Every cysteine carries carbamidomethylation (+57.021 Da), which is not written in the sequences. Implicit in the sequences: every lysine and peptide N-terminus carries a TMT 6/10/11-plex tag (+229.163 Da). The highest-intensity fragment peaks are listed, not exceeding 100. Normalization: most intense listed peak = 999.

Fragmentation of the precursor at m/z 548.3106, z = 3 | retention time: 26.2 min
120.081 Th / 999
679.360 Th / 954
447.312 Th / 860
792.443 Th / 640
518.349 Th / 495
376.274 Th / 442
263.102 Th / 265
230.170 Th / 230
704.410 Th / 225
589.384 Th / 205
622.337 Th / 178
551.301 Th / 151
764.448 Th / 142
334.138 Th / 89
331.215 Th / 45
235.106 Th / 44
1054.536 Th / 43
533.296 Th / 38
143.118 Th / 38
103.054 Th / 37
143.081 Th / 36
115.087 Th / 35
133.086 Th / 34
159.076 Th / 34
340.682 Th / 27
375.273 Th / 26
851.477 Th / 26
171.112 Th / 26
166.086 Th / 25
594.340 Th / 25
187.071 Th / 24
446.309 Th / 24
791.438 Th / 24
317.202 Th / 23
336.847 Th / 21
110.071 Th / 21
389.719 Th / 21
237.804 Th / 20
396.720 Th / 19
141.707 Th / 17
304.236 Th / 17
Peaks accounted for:
376.274,y1 +K
447.312,y2 +A
518.349,y3 +A
589.384,y4 +A
704.410,y5 +D
851.477,y6 +F
317.202,b1 +S
551.301,b3 +FS
622.337,b4 +A
679.360,b5 +G
792.443,b6 +L
1054.536,b8 +FD
533.296,b3-H2O
594.340,a4
764.448,a6
115.087,internal AA-CO
143.081,internal AA
143.118,internal GL-CO
159.076,internal SA
171.112,internal GL
187.071,internal DA
235.106,internal FS
263.102,internal FD
334.138,internal FDA
120.081,imm(F)
230.170,tag ion
Best candidate: SFSAGLFDAAAK - secure
Modified residues: only the fixed ones | Calculated mass: 1641.9132 Da | Explained intensity: 94% | Bonds covered: 10 of 11 | Observed mass: 1641.910 Da

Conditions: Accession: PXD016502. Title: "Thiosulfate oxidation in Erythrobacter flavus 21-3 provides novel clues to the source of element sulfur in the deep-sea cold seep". The sample originates from Qipengyuania flava. Experimental condition: strain: 21-3; genome: CP032228; material: cells; genotype: wild type; medium: 2216E marine broth in artificial seawater. The peptides result from digestion with trypsin. Acquired on Q Exactive Plus with HCD.